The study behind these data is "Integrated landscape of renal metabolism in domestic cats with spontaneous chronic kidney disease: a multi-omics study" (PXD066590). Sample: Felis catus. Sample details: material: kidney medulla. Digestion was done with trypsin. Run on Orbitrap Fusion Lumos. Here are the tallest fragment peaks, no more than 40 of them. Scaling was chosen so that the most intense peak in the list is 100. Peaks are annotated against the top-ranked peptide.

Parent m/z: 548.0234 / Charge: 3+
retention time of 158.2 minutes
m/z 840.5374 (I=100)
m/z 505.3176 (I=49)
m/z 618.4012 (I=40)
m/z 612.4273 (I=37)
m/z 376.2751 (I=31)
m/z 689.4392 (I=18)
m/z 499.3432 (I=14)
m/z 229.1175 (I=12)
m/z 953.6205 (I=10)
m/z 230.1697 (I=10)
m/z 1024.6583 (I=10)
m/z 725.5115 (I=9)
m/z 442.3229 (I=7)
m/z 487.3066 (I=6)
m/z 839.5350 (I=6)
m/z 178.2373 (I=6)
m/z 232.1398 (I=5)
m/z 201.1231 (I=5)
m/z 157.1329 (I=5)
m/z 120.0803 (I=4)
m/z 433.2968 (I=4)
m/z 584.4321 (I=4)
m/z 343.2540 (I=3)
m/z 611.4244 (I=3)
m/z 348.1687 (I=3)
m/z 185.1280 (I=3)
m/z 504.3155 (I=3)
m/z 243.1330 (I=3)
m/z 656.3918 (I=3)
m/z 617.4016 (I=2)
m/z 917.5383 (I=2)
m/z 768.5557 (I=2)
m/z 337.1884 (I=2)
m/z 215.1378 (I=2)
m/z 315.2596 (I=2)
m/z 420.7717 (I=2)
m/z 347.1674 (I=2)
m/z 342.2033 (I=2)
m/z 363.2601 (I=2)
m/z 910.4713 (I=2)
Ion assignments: y(1)+ = 376.2751 | y(2)+ = 505.3176 | y(3)+ = 618.4012 | y(4)+ = 689.4392 | b(1)+ = 343.2540 | b(2)+ = 442.3229 | b(3)+ = 499.3432 | b(4)+ = 612.4273 | b(5)+ = 725.5115 | b(6)+ = 840.5374 | b(7)+ = 953.6205 | b(8)+ = 1024.6583 | y(2)-H2O+ = 487.3066 | a(1)+ = 315.2596 | a(4)+ = 584.4321 | int. LA-CO = 157.1329 | int. LA = 185.1280 | int. LD-CO = 201.1231 | int. LE-CO = 215.1378 | int. LD = 229.1175 | int. LE = 243.1330 | int. LLD = 342.2033 | whole tag = 230.1697
Matches: {"[+229.1629]-LVGLLDLALEK[+229.1629]": "99%"}
Elemental formula: C71[13C]8H138N14[15N]2O20
Theoretical neutral mass: 1641.0482 Da
Bond coverage: 10 of 10
Measured neutral mass: 1641.048 Da